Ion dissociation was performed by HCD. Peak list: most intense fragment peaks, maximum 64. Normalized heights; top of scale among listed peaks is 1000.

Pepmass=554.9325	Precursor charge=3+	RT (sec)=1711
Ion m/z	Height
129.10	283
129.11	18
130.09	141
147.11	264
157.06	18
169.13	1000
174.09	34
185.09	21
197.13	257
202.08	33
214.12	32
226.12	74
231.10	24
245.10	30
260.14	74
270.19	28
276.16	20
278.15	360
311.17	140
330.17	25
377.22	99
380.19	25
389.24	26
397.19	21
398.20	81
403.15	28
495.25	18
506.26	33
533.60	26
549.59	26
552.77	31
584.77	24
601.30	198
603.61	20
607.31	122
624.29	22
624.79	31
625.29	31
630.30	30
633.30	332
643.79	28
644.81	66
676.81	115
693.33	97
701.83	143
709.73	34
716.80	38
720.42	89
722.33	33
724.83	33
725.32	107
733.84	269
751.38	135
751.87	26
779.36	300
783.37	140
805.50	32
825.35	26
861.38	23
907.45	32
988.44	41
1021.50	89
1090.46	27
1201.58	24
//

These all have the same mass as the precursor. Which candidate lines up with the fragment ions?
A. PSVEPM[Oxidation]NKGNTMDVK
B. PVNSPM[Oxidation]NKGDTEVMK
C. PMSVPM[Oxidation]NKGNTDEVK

PVNSPM[Oxidation]NKGDTEVMK (B). Matches among the b and y ions: 3 for A, 20 for B and 3 for C.

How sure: 99%
Peak labels: y1-H2O at 129.10; y1-NH3 at 130.09; y1 at 147.11; a2 at 169.13; NS-CO internal at 174.09; SP internal at 185.09; b2 at 197.13; NS internal at 202.08; VN internal at 214.12; TE internal at 231.10; PM[Oxidation] internal at 245.10; y2-H2O at 260.14; y2 at 278.15; b3 at 311.17; TEV internal at 330.17; y3 at 377.22; b4-H2O at 380.19; b4 at 398.20; GDTE internal at 403.15; b5 at 495.25; y4 at 506.26; precursor-CH4SO+++ at 533.60; y10-CH4SO++ at 552.77; y10++ at 584.77; y11-CH4SO++ at 601.30; y5 at 607.31; b6-H2O at 624.29; y11-NH3++ at 624.79; y11-NH3++ M+1 at 625.29; y11++ at 633.30; b12++ at 643.79; y12-CH4SO++ at 644.81; y12++ at 676.81; b13++ at 693.33; y13-CH4SO++ at 701.83; y6 at 722.33; y13-H2O++ at 724.83; y13-NH3++ at 725.32; y13++ at 733.84; y7 at 779.36; y14++ at 783.37; y8 at 907.45; y9 at 1021.50; y11-CH4SO at 1201.58